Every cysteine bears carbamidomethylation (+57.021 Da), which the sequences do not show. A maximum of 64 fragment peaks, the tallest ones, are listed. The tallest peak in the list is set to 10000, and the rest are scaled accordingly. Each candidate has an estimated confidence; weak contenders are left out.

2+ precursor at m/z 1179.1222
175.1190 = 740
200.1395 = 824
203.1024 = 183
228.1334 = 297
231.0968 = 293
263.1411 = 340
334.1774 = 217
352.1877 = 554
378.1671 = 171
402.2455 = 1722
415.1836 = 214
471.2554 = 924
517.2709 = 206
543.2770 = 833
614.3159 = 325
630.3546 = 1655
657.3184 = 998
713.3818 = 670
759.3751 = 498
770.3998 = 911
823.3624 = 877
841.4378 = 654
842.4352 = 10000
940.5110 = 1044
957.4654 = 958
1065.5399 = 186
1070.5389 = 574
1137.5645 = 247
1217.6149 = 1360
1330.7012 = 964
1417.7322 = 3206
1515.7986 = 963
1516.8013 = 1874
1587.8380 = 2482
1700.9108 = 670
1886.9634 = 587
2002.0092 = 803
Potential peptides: {"NLKDGEIAVSLFIDPDLDQVR": 0.99}
Modifications: none | Calculated monoisotopic mass: 2356.2274 Da | Bonds covered: 16 of 20 | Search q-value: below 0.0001 | From protein: Pyridoxine 5'-phosphate synthase (pdxJ, Q1D499) | Location: 127-147 | Protein's organism: Myxococcus xanthus | Measured neutral mass: 2356.230 Da
Peak annotations: 175.1190 = y(1)+; 200.1395 = a(2)+; 228.1334 = b(2)+; 402.2455 = y(3)+; 415.1836 = int DGEI; 471.2554 = b(4)+; 517.2709 = y(4)+; 630.3546 = y(5)+; 657.3184 = b(6)+; 770.3998 = b(7)+; 841.4378 = b(8)+; 842.4352 = y(7)+; 940.5110 = b(9)+; 957.4654 = y(8)+; 1070.5389 = y(9)+; 1217.6149 = y(10)+; 1330.7012 = y(11)+; 1417.7322 = y(12)+; 1515.7986 = b(14)+; 1516.8013 = y(13)+; 1587.8380 = y(14)+; 1700.9108 = y(15)+; 1886.9634 = y(17)+; 2002.0092 = y(18)+

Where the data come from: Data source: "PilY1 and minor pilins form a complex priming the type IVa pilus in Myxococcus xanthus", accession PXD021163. The sample is from Myxococcus xanthus DK 1622. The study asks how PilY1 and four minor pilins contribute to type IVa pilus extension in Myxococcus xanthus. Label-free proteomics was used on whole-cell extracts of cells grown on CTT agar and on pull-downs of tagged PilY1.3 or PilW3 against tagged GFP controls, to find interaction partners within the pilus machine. Sample details: strain: DK1622 derivative. The proteins had been digested by trypsin. The measurements were made on Q Exactive.